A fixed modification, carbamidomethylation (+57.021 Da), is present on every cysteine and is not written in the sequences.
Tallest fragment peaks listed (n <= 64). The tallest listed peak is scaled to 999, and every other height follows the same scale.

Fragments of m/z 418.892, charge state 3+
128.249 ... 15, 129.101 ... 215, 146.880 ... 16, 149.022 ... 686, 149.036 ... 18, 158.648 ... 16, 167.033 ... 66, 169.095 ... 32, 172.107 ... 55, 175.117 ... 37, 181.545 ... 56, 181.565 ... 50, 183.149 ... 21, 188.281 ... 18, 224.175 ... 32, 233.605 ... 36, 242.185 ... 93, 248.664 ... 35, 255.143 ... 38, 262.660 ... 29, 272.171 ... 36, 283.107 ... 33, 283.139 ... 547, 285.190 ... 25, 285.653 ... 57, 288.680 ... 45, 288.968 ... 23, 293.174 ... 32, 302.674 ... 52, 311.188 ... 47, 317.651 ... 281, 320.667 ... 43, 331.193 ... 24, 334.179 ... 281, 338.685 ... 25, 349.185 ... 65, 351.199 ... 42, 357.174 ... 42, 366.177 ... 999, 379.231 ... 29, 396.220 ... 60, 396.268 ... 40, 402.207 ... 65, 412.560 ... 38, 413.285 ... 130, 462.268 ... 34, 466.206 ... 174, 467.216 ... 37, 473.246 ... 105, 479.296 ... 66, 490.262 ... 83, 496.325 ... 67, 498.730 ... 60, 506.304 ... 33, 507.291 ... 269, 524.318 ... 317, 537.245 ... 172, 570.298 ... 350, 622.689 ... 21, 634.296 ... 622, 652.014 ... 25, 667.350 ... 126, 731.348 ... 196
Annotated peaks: PA internal at 169.10 | y1 at 175.12 | b2-H2O at 224.18 | y4++ at 233.61 | b2 at 242.19 | b5++ at 262.66 | PGQ internal at 283.14 | y6-CH4SO++ at 285.65 | b6-NH3++ at 302.67 | b6++ at 311.19 | y6++ at 317.65 | y7-CH4SO++ at 334.18 | b7-NH3++ at 351.20 | y7-H2O++ at 357.17 | y7++ at 366.18 | b4-NH3 at 379.23 | LPGQ internal at 396.22 | y4-CH4SO at 402.21 | y4 at 466.21 | y5-CH4SO at 473.25 | a5 at 496.33 | y10-NH3++ at 498.73 | b5-H2O at 506.30 | b5-NH3 at 507.29 | b5 at 524.32 | y5 at 537.25 | y6-CH4SO at 570.30 | y6 at 634.30 | y7-CH4SO at 667.35 | y7 at 731.35
Leading candidate: KLPGQPPASM[Oxidation]GR
Probability: 99%
Lower-ranked matches: nothing close
Formula: C53H91N17O16S | Monoisotopic mass: 1253.6550 Da | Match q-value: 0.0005 | Protein match: Rab GDP dissociation inhibitor beta (Gdi2, Q61598) | Location: 57-68

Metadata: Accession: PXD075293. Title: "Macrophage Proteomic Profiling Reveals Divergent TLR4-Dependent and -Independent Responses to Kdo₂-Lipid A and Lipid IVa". Source species: Mus musculus. Recorded for this sample: strain: immortalized bone-marrow-derived macrophages (iBMDM); material: cells; genotype: wild type; treatment: Pam3CSK4 priming then transfected Kdo2-lipid A (double stimulation); time: 6 h priming then 24 h transfection. Proteolysis was carried out with trypsin. Run on LTQ Orbitrap Elite, fragmented with HCD.